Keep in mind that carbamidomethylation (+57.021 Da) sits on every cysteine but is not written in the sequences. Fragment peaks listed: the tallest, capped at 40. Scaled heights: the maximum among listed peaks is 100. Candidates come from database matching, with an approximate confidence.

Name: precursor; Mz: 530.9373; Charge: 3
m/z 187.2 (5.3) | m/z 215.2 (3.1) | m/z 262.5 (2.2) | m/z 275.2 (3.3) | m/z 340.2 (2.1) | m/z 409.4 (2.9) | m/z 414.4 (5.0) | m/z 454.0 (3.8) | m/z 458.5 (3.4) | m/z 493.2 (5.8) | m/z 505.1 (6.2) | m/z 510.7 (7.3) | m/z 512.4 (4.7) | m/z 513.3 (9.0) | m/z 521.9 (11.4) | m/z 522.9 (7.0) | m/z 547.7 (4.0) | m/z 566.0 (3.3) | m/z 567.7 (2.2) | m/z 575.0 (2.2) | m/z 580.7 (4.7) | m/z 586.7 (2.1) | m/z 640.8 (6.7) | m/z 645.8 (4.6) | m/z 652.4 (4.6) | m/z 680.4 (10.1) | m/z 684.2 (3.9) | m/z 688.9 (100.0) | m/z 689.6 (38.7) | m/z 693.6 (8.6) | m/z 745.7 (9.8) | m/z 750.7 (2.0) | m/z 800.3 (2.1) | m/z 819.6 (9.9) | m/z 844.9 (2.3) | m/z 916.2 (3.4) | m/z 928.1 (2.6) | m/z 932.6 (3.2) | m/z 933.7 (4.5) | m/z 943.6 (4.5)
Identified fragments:
ion	m/z
a2	187.2
b2	215.2
y2	275.2
b7 2+	409.4
b10 2+	566.0
y12 2+	688.9
y13 2+	745.7
Sequence: TLSEEQEKANSVQK - 0.99
Modified residues: none | Elemental formula: C65H111N19O27 | Theoretical neutral mass: 1589.7897 Da | Explained intensity: 40% | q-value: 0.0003 | Organism: Homo sapiens | Neutral mass: 1589.790 Da | Order not shown by the fragments: S3-E7, K8-N10, S11-V12, Q13-K14

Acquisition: Organism: Homo sapiens. Sample conditions: strain: MCF-7; material: cells; extract: immunoprecipitate, in-gel trypsin digest. The sample was digested using trypsin. Expect fragment mass errors of up to 0.5 m/z.